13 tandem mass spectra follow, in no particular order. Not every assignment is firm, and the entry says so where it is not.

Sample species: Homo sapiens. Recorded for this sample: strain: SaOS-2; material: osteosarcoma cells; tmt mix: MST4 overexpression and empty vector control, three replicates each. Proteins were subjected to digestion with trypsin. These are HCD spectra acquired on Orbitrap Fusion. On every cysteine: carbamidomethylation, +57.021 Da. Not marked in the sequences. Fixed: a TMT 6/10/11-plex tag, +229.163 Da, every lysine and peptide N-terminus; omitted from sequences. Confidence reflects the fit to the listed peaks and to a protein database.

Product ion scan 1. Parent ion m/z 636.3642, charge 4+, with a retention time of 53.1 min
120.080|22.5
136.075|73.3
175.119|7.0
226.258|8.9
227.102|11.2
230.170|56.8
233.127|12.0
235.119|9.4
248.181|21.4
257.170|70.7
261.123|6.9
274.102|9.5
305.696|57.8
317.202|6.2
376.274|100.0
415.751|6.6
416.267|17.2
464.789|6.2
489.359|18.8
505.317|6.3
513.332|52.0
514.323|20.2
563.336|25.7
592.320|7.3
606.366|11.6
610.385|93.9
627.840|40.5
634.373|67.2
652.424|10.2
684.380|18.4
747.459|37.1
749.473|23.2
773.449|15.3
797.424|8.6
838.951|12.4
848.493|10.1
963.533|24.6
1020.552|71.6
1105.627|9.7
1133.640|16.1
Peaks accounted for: 136.08 imm(Y) | 230.17 intact tag | 376.27 y1 | 489.36 y2 | 627.84 b6++ | 652.42 y3 | 684.38 b7++ | 749.47 y4 | 797.42 b9++ | 838.95 b10-H2O++
Candidates, best first:
1. YYKPEDLPETVPYLK 90%
Chemical formula: C113[13C]12H191N20[15N]3O32
Bond coverage: 7 of 14

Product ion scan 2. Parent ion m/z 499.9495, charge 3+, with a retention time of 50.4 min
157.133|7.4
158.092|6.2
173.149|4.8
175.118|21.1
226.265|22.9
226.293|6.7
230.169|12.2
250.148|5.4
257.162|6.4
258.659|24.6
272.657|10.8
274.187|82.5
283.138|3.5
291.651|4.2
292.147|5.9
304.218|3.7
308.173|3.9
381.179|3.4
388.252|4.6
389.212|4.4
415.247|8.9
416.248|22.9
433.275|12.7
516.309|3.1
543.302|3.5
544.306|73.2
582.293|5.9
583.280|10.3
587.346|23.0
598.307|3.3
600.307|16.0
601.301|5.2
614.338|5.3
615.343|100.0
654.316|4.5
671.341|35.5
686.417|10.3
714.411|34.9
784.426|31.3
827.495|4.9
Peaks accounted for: 158.09 y1-NH3 | 175.12 y1 | 230.17 intact tag | 257.16 y2-NH3 | 274.19 y2 | 283.14 internal AQT[-18.0106] | 291.65 y5-H2O++ | 292.15 y5-NH3++ | 388.25 a1 | 389.21 y3 | 416.25 b1 | 516.31 a2 | 544.31 b2 | 582.29 y5-H2O | 583.28 y5-NH3 | 587.35 a3 | 600.31 y5 | 615.34 b3 | 654.32 y6-NH3 | 671.34 y6 | 686.42 a4 | 714.41 b4 | 784.43 y7 | 827.50 b5
Candidates, best first:
1. WQAVLAQT[-18.0106]DVR 85%
Chemical formula: C65[13C]4H109N18[15N]O18
Bond coverage: 9 of 10

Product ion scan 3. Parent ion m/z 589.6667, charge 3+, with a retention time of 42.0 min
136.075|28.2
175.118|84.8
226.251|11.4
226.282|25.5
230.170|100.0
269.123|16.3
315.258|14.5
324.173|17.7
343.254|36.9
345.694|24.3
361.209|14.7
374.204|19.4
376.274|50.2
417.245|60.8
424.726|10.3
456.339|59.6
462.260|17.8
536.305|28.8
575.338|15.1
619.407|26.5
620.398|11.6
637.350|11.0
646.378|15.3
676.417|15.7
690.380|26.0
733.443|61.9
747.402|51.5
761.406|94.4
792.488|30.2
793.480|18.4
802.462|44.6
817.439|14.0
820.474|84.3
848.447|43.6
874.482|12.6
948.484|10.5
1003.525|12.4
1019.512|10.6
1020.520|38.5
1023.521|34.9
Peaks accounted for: 136.08 imm(Y) | 230.17 intact tag | 315.26 a1 | 343.25 b1 | 345.69 y4++ | 374.20 y5++ | 376.27 y1 | 424.73 y6++ | 456.34 b2 | 536.31 y2 | 619.41 b3 | 676.42 b4 | 690.38 y4 | 733.44 b5 | 747.40 y5 | 802.46 b6-H2O | 820.47 b6 | 848.45 y6
Candidates, best first:
1. IIYGGSVTGAT[-18.0106]CK 65%

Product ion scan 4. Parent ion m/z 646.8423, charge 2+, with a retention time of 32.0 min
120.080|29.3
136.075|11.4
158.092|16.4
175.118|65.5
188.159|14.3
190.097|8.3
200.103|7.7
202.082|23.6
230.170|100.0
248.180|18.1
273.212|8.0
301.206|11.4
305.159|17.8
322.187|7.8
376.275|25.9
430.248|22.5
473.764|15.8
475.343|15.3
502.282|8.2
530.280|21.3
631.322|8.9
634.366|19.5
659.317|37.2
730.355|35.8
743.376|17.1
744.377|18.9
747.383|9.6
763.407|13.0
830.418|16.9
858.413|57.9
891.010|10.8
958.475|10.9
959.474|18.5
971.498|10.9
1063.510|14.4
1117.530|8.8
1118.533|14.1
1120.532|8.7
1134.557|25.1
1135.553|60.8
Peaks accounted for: 120.08 imm(F) | 158.09 y1-NH3 | 175.12 y1 | 230.17 intact tag | 305.16 y2-NH3 | 322.19 y2 | 502.28 a3 | 530.28 b3 | 631.32 a4 | 634.37 y5 | 659.32 b4 | 730.36 b5 | 763.41 y6 | 830.42 a6 | 858.41 b6 | 971.50 b7
Candidates, best first:
1. GNEEAQIFR 99%
Chemical formula: C53[13C]4H90N15[15N]O18
Bond coverage: 6 of 8

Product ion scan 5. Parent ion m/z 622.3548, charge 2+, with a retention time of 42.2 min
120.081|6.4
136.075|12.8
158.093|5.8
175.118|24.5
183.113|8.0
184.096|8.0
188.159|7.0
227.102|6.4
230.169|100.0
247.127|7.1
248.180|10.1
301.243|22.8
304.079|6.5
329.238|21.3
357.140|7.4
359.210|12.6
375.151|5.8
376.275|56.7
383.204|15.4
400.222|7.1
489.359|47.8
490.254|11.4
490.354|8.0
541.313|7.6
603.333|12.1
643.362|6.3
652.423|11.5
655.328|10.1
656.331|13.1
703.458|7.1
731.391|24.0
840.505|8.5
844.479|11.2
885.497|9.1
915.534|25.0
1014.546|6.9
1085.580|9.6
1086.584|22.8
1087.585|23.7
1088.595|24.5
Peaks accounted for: 158.09 y1-NH3 | 175.12 y1 | 230.17 intact tag | 359.21 b1 | 383.20 y4-NH3 | 490.25 b2 | 603.33 b3 | 731.39 b4 | 844.48 b5 | 885.50 y8
Candidates, best first:
1. EMIQLPGAR 99%
Chemical formula: C51[13C]4H95N14[15N]O15S
Bond coverage: 6 of 8

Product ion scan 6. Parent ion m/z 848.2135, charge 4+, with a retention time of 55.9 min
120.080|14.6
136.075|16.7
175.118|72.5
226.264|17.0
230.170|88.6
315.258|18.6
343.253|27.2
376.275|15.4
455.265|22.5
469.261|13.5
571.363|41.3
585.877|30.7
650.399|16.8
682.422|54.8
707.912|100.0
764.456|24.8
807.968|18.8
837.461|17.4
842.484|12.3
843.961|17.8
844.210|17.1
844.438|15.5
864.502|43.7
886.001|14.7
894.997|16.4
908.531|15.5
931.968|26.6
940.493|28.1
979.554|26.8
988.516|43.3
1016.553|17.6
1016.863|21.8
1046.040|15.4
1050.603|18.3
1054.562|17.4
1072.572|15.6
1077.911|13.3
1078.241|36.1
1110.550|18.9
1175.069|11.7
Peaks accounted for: 175.12 y1 | 230.17 intact tag | 315.26 a1 | 343.25 b1 | 571.36 b3 | 585.88 b6++ | 650.40 b7++ | 682.42 y6 | 707.91 b8++ | 764.46 b9++ | 807.97 b10++ | 842.48 b11-H2O++ | 843.96 precursor-NH3++++ | 844.21 precursor-NH3++++ M+1 | 886.00 b12-H2O++ | 895.00 b12++ | 908.53 y8-NH3 | 931.97 y18++ | 940.49 y24+++ | 979.55 y9-NH3 | 988.52 y19++ | 1050.60 y10-NH3 | 1072.57 b26+++ | 1110.55 y21++ | 1175.07 y22++
Candidates, best first:
1. IIDKLEEDISSSMTNSTAASRPPVTLR 90%
Chemical formula: C139[13C]8H251N37[15N]2O49S
Bond coverage: 11 of 26
Cleavage: one end was not made by the enzyme

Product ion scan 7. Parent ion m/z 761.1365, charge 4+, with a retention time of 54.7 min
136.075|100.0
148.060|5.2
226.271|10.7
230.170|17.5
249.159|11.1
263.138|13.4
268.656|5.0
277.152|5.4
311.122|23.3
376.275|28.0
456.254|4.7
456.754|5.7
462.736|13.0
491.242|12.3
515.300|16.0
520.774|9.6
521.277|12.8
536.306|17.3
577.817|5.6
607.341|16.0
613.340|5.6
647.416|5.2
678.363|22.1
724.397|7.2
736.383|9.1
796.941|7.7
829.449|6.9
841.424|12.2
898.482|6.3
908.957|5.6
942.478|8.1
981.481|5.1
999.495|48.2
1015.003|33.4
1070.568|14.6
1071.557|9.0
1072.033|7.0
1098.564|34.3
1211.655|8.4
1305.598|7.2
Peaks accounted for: 136.08 imm(Y) | 230.17 intact tag | 249.16 internal LY-CO | 268.66 y2++ | 277.15 internal LY | 376.28 y1 | 536.31 y2 | 607.34 y3 | 736.38 y4 | 829.45 b5 | 908.96 b13++ | 942.48 b6-H2O | 981.48 y14-H2O++ | 1015.00 b15++ | 1071.56 b16++ | 1305.60 b9
Candidates, best first:
1. VEELEMTEDIRLEPDLYEACK as its M+1 isotope 90%
Chemical formula: C126[13C]8H216N28[15N]2O45S2
Bond coverage: 9 of 20

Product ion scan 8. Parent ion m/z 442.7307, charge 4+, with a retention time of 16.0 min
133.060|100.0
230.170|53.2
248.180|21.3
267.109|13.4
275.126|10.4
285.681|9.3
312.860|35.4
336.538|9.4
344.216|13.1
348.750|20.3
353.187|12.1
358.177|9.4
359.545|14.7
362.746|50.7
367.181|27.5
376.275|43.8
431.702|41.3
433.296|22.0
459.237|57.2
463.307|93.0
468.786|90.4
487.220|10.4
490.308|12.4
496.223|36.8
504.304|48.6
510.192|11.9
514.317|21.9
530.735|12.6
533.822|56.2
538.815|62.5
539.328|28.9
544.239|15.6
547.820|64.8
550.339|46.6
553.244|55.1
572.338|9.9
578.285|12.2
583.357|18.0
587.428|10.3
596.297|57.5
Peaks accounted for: 230.17 intact tag | 358.18 b4-H2O++ | 367.18 b4++ | 376.28 y1 | 431.70 b5++ | 459.24 b2 | 463.31 y2 | 487.22 b6-H2O++ | 496.22 b6++ | 510.19 internal HEEN | 544.24 b7-H2O++ | 550.34 y3 | 553.24 b7++ | 578.29 b3-H2O | 596.30 b3
Candidates, best first:
1. NN[+0.9840]HHEENISSK 90%
2. N[+0.9840]NHHEENISSK 10%
Positional isomers that this scan does not fully resolve.
Chemical formula: C68[13C]8H120N20[15N]2O26
Bond coverage: 9 of 10

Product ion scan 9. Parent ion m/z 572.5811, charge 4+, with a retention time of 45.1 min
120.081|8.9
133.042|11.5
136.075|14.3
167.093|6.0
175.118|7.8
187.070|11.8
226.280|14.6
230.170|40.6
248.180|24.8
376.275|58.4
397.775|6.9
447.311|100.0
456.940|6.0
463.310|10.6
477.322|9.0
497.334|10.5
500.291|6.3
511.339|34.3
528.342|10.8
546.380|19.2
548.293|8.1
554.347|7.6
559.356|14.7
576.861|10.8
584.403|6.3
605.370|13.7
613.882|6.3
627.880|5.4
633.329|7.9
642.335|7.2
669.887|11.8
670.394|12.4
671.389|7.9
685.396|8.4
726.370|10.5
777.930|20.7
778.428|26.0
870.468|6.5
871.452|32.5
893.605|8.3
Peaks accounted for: 187.07 internal GE | 230.17 intact tag | 376.28 y1 | 397.78 b5++ | 447.31 y2 | 511.34 b7++ | 546.38 y3 | 576.86 b8++ | 584.40 b3 | 605.37 b9++ | 669.89 b10++ | 670.39 b10++ M+1 | 777.93 b12++ | 778.43 b12++ M+1 | 870.47 b14++ | 893.61 b6
Candidates, best first:
1. RVVPLVQMGETDANVAK as its M+2 isotope 98%
Chemical formula: C94[13C]8H175N25[15N]2O29S
Bond coverage: 11 of 16

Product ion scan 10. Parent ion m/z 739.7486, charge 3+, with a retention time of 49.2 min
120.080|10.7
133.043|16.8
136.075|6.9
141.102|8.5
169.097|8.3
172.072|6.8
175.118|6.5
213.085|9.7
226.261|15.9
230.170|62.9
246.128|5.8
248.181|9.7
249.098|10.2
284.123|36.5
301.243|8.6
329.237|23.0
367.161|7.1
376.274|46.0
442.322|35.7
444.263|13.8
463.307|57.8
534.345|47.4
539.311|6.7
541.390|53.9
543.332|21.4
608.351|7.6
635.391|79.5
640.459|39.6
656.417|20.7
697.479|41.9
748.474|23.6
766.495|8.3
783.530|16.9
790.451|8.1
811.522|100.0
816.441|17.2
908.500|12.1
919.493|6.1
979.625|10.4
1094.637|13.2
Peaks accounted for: 133.04 imm(C(cam)) | 141.10 internal PA-CO | 169.10 internal PA | 172.07 internal GN | 230.17 intact tag | 284.12 internal PAN[+0.9840] | 301.24 a1 | 329.24 b1 | 376.27 y1 | 442.32 b2 | 463.31 y2 | 534.35 y3 | 541.39 b3 | 635.39 y4 | 640.46 b4 | 697.48 b5 | 748.47 y5 | 783.53 a6 | 811.52 b6 | 908.50 y6 | 1094.64 b9
Candidates, best first:
1. VIVVGNPAN[+0.9840]TNCLTASK 95%
Chemical formula: C90[13C]8H167N23[15N]2O30S
Bond coverage: 13 of 16

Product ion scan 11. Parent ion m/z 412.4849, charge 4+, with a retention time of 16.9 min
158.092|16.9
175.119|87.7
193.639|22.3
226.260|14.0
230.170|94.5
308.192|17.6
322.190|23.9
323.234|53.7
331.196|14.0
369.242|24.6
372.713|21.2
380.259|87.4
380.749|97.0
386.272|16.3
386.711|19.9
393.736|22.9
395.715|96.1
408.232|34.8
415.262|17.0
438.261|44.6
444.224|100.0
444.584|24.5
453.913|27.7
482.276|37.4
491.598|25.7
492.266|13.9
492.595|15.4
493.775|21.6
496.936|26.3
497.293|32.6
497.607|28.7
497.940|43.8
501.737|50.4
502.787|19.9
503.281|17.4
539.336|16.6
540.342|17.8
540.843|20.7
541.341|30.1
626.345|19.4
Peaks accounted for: 158.09 y1-NH3 | 175.12 y1 | 193.64 b1++ | 230.17 intact tag | 322.19 b3++ | 323.23 y3++ | 380.75 y4++ | 386.27 b1 | 386.71 b4++ | 408.23 precursor-NH3++++ | 438.26 y5++ | 444.22 b5++ | 453.91 b7+++ | 493.78 y6-H2O++ | 501.74 b6++ | 502.79 y6++ | 626.35 b3-NH3
Candidates, best first:
1. RQEEN[+0.9840]DKLR 99%
Chemical formula: C63[13C]8H121N19[15N]2O23
Bond coverage: 7 of 8

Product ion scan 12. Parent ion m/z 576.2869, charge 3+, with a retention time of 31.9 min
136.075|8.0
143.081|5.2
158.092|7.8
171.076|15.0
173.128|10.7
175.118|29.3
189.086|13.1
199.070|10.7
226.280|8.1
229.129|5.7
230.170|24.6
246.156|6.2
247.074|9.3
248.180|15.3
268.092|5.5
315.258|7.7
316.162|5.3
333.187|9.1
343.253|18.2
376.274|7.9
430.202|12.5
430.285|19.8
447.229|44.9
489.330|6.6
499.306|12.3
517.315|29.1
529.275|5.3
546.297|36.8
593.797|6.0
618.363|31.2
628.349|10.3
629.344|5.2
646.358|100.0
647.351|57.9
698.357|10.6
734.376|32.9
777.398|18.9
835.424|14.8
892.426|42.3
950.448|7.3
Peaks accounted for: 158.09 y1-NH3 | 171.08 internal TS-H2O | 175.12 y1 | 189.09 internal TS | 229.13 y2-NH3 | 230.17 intact tag | 246.16 y2 | 247.07 internal MN[+0.9840] | 315.26 a1 | 316.16 y3-NH3 | 333.19 y3 | 343.25 b1 | 430.20 y4-NH3 | 430.29 b2 | 447.23 y4 | 499.31 b3-H2O | 517.32 b3 | 529.28 y5-NH3 | 546.30 y5 | 618.36 a4 | 628.35 b4-H2O | 646.36 b4 | 734.38 y7 | 777.40 b5 | 835.42 y8 | 892.43 b6 | 950.45 y9
Candidates, best first:
1. LSSEMN[+0.9840]TSTVNSAR 99%
Chemical formula: C66[13C]4H120N19[15N]O28S
Bond coverage: 12 of 13

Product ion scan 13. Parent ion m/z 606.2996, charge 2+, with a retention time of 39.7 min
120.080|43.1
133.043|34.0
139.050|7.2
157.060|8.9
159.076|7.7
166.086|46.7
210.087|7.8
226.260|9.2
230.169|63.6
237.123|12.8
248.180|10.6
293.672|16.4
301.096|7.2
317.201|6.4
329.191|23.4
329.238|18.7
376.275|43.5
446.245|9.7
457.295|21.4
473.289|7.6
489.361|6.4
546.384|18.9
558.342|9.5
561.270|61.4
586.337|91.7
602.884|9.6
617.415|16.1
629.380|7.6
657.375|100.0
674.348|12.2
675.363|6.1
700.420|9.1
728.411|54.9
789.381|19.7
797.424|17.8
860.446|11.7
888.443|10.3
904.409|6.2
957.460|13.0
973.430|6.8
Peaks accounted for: 120.08 imm(F) | 133.04 imm(C(cam)) | 159.08 internal SA | 166.09 y1 | 230.17 intact tag | 237.12 y2 | 329.24 b1 | 457.30 b2 | 558.34 a3 | 586.34 b3 | 629.38 a4 | 657.38 b4 | 700.42 a5 | 728.41 b5 | 860.45 a6 | 888.44 b6 | 957.46 b7-H2O
Candidates, best first:
1. VQEAACSAF 99%
Chemical formula: C49[13C]4H83N12[15N]O17S
Bond coverage: 8 of 8
Cleavage: one end was not made by the enzyme